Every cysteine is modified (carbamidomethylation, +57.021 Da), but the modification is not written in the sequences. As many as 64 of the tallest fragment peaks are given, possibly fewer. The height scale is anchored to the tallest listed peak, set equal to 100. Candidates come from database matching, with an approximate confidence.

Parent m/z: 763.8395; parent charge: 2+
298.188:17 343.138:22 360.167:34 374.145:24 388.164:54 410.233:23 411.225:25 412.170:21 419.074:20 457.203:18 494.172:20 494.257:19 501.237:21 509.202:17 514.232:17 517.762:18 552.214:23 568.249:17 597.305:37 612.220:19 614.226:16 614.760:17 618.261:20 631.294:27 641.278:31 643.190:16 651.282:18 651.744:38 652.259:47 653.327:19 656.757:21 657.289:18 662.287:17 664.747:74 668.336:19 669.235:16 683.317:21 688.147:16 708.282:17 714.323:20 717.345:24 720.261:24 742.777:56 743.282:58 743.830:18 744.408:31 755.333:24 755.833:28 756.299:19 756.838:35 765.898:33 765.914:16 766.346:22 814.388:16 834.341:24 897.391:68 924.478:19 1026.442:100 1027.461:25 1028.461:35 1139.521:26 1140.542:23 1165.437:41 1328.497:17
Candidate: LNCIEDEGGQALAH
Confidence: likely, 70%
Observed mass: 1525.664 Da
Matched peaks:
298.188 17 ?
343.138 22 ?
360.167 34 a3
374.145 24 ?
388.164 54 b3
410.233 23 ?
411.225 25 y4
412.170 21 ?
419.074 20 ?
457.203 18 ?
494.172 20 ?
494.257 19 ?
501.237 21 b4
509.202 17 ?
514.232 17 ?
517.762 18 ?
552.214 23 ?
568.249 17 ?
597.305 37 ?
612.220 19 ?
614.226 16 ?
614.760 17 ?
618.261 20 ?
631.294 27 ?
641.278 31 y12-H2O++
643.190 16 ?
651.282 18 ?
651.744 38 ?
652.259 47 ?
653.327 19 y7
656.757 21 ?
657.289 18 ?
662.287 17 ?
664.747 74 ?
668.336 19 ?
669.235 16 ?
683.317 21 ?
688.147 16 ?
708.282 17 ?
714.323 20 ?
717.345 24 ?
720.261 24 ?
742.777 56 ?
743.282 58 ?
743.830 18 ?
744.408 31 ?
755.333 24 prec-NH3++
755.833 28 prec-NH3++ iso1
756.299 19 ?
756.838 35 ?
765.898 33 ?
765.914 16 ?
766.346 22 ?
814.388 16 ?
834.341 24 ?
897.391 68 y9
924.478 19 ?
1026.442 100 y10
1027.461 25 ?
1028.461 35 ?
1139.521 26 y11
1140.542 23 ?
1165.437 41 ?
1328.497 17 ?

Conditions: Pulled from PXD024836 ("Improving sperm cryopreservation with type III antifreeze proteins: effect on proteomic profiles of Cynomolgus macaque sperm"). Sample conditions: organism: Macaca fascicularis; material: sperm. Digestion: trypsin. The experiment used timsTOF Pro as its mass spectrometer.